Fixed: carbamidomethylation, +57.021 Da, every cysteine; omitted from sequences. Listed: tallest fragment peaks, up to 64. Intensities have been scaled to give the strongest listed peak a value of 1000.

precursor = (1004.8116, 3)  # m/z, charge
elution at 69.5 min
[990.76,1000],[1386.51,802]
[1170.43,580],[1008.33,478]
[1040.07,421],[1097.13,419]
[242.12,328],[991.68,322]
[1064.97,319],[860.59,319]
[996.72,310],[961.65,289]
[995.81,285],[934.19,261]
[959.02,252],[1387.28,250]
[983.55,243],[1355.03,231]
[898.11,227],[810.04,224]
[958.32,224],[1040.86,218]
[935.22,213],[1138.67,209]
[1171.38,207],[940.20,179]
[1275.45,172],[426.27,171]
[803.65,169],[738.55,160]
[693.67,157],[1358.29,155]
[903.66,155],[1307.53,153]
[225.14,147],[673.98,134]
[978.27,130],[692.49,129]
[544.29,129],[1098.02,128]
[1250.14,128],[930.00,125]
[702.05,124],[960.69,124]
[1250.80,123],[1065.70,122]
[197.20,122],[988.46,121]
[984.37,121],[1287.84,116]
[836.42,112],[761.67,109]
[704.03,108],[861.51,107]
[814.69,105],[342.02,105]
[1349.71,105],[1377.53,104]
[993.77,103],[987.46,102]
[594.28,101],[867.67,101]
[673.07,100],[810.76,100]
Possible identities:
- LQGTNCFLVLM[+15.9949]TGSEGAMAEERTEVPR, 0.90
PTMs: oxidation on M11; Precursor mass error: -0.7 ppm; Bond coverage: 9 of 26; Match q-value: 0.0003; Observed mass: 3011.413 Da; Stretches of unproven order: L1-Q2, G3-T4, F7-L8, G13-R27
Identified fragments: {"225.14": "b2-NH3", "242.12": "b2", "810.04": "y15++", "860.59": "y16++", "934.19": "y17++", "990.76": "y18++", "1040.07": "y19++", "1170.43": "y21++", "1250.14": "y22++", "1307.53": "y23++", "1386.51": "y25++"}

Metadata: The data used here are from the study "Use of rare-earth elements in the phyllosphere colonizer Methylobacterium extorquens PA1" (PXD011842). The analysed material came from Methylorubrum extorquens PA1. Recorded for this sample: strain: PA1; material: bacterial cells; setting: in planta (Arabidopsis thaliana phyllosphere). Proteolysis: trypsin. Fragmentation: HCD; instrument: Orbitrap Fusion. Fragment m/z values are accurate only to about 0.5.